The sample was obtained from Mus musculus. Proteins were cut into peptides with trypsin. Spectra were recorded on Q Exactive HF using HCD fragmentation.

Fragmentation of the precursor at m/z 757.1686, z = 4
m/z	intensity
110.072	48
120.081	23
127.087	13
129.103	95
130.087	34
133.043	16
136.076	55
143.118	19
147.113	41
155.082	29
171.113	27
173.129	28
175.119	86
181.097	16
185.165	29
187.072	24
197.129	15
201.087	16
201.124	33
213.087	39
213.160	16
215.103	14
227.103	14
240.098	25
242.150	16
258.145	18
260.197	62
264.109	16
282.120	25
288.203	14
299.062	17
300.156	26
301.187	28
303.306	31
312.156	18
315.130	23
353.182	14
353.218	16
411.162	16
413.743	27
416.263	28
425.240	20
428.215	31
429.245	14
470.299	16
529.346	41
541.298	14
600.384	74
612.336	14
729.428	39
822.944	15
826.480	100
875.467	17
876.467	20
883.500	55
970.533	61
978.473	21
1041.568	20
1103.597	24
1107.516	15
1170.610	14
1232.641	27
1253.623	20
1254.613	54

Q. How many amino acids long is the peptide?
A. 28 residues.

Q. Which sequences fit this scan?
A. LGEQIAVVHEKQPDVIVEASGPEAIQIR (99%)

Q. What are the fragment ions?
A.
- y1, 175.119
- y2, 288.203
- y3, 416.263
- y4, 529.346
- y5, 600.384
- y6, 729.428
- y7, 826.480
- y7++, 413.743
- y8, 883.500
- y9, 970.533
- y10, 1041.568
- y11, 1170.610
- b2, 171.113
- b3, 300.156
- b4, 428.215
- b5, 541.298
- b6, 612.336
- a2, 143.118
- internal PDV, 312.156
- internal GEQ, 315.130
- internal PDVI, 425.240
- immonium H, 110.072

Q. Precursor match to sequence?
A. Using the theoretical m/z of 757.1634, one obtains an error of +6.9 ppm.

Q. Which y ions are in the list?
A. y1, y2, y3, y4, y5, y6, y7, y8, y9, y10 and y11.